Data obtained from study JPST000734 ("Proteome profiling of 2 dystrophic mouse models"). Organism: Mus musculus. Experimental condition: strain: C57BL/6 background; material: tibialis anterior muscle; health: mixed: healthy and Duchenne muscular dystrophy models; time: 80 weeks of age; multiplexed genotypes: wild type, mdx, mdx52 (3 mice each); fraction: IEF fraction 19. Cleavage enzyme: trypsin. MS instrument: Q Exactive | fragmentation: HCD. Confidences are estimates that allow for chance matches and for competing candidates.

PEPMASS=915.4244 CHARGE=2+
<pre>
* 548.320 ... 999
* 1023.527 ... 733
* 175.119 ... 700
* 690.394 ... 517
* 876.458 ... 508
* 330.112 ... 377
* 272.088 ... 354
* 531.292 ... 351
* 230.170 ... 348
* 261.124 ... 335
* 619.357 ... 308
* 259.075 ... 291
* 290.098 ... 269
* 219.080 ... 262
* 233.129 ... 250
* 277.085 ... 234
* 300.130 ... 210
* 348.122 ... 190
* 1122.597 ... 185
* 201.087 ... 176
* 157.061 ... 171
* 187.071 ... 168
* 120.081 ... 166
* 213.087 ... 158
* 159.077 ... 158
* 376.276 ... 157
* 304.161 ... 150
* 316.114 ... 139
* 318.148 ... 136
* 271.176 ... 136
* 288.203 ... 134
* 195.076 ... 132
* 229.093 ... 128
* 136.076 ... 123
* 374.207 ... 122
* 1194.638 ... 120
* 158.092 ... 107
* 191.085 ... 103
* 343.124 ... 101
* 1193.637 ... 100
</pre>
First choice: SSDAEM(ox)AVFGEAAPYLR (99%)
PTMs: oxidation on M6; Error: +2.2 ppm; Intensity explained: 88%; Bond coverage: 10 of 16; Neutral mass: 1828.834 Da; Residues the ladder does not order: S1-D3, A4-M6, G10-E11, P14-Y15
Matched peaks:
| m/z | ion |
|---|---|
| 175.12 | y1 |
| 288.20 | y2 |
| 548.32 | y4 |
| 619.36 | y5 |
| 690.39 | y6 |
| 876.46 | y8 |
| 1023.53 | y9 |
| 1122.60 | y10 |
| 1193.64 | y11 |
| 290.10 | b3 |
| 158.09 | y1-NH3 |
| 271.18 | y2-NH3 |
| 531.29 | y4-NH3 |
| 157.06 | b2-H2O |
| 272.09 | b3-H2O |
| 343.12 | b4-H2O |
| 159.08 | int(DA-CO) |
| 187.07 | int(DA) |
| 191.09 | int(M(ox)A-CO) |
| 201.09 | int(AE) |
| 219.08 | int(M(ox)A) |
| 233.13 | int(PY-CO) |
| 259.08 | int(EM(ox)-H2O) |
| 261.12 | int(PY) |
| 277.09 | int(EM(ox)) |
| 316.11 | int(DAE) |
| 318.15 | int(M(ox)AV) |
| 330.11 | int(AEM(ox)-H2O) |
| 348.12 | int(AEM(ox)) |
| 374.21 | int(PYL) |
| 120.08 | immonium F |
| 136.08 | immonium Y |
| 1194.64 | y11 13C |